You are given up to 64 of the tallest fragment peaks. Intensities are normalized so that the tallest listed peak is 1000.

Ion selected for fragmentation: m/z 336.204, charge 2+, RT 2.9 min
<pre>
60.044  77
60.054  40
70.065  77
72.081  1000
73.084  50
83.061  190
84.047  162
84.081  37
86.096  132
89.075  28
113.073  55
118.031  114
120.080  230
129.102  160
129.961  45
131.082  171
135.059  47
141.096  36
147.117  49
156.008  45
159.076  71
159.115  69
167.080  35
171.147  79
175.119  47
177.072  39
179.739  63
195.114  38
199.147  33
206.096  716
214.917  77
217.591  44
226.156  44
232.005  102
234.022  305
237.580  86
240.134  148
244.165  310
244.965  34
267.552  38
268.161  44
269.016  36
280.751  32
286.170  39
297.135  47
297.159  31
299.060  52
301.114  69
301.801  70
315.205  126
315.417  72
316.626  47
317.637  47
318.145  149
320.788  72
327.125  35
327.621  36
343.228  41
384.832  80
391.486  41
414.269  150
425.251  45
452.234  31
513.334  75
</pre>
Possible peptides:
1. ASVVAPK	95%
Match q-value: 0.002; Observed mass: 670.393 Da; Cleavage: one end was not made by the enzyme; Order not shown by the fragments: A1-S2, P6-K7
What each peak is: Imm-S = 60.044; Imm-P = 70.065; Imm-V = 72.081; Imm-V M+1 = 73.084; Imm-K-NH3 = 84.081; y1-H2O = 129.102; a2 = 131.082; b2 = 159.076; y2-H2O = 226.156; b3-H2O = 240.134; y2 = 244.165; y3 = 315.205; y4 = 414.269; y5 = 513.334

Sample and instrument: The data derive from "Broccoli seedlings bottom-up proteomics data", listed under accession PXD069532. Taxon: Brassica oleracea var. italica. enzyme=trypsin. Which instrument and fragmentation? 6550 iFunnel Q-TOF LC/MS and HCD.